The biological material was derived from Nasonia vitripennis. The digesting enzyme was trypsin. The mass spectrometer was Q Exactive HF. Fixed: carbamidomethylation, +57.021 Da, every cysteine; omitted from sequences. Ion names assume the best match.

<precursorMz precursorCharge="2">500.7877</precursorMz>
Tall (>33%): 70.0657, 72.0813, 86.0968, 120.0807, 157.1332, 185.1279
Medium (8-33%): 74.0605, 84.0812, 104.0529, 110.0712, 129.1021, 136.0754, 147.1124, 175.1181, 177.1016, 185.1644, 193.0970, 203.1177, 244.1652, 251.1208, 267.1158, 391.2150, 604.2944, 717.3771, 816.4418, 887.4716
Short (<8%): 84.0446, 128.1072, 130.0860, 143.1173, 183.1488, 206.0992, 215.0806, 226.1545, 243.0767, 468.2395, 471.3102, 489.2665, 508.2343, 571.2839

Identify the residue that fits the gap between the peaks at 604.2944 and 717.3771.
Subtraction gives 113.0827, which matches the residue mass of leucine or isoleucine (L/I) (113.0841).

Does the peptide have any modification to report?
No, none to report.

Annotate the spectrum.
  86.10 L/I immonium
  185.13 b2+
  157.13 a2+
  72.08 V immonium
  129.10 y1-H2O+
  816.44 y7+
  717.38 y6+
  604.29 y5+
  84.08 K-NH3 immonium
  147.11 y1+
  887.47 y8+
  130.09 y1-NH3+
  489.27 y4+

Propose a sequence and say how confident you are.
LAVLDNLDK
Chance of being right: 99%
Lower-ranked matches: -

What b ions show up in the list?
b2.